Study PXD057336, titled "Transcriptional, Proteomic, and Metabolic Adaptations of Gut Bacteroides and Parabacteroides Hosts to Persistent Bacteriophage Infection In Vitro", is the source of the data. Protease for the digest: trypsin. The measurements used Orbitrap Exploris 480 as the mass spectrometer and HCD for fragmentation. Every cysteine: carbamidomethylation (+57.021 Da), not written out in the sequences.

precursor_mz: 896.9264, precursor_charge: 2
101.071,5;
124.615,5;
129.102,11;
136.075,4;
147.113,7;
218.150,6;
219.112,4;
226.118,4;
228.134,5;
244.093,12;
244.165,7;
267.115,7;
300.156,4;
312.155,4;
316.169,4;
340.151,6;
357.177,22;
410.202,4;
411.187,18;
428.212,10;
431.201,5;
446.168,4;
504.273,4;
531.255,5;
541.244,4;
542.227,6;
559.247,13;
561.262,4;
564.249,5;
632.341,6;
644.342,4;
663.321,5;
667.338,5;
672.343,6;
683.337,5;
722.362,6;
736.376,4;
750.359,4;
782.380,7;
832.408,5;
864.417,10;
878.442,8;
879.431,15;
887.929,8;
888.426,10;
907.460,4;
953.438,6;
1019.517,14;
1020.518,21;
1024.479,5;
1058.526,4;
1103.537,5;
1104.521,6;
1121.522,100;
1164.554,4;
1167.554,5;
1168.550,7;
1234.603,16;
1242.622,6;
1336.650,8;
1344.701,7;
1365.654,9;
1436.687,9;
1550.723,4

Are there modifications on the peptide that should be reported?
No, there is none to report.

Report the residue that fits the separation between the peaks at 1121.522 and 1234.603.
The observed gap, 113.081, agrees with the residue mass of leucine or isoleucine (L/I), 113.084.

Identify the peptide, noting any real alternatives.
* QDIAMLPAGNDYSQAAK - very high

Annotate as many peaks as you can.
101.071 = a1, 129.102 = y1-H2O, 136.075 = Y immonium, 147.113 = y1, 218.150 = y2, 226.118 = internal-PAG, 244.093 = b2, 300.156 = internal-DIA, 316.169 = internal-IAM, 340.151 = b3-NH3, 357.177 = b3, 410.202 = b4-H2O, 411.187 = b4-NH3, 428.212 = b4, 504.273 = y5, 531.255 = a5, 541.244 = b5-H2O, 542.227 = b5-NH3, 559.247 = b5, 561.262 = y11^2+, 644.342 = a6, 667.338 = y6, 672.343 = b6, 683.337 = y13^2+, 782.380 = y7, 879.431 = b9-H2O, 887.929 = parent-H2O^2+, 888.426 = parent-NH3^2+, 953.438 = y9, 1024.479 = y10, 1121.522 = y11, 1234.603 = y12, 1365.654 = y13, 1436.687 = y14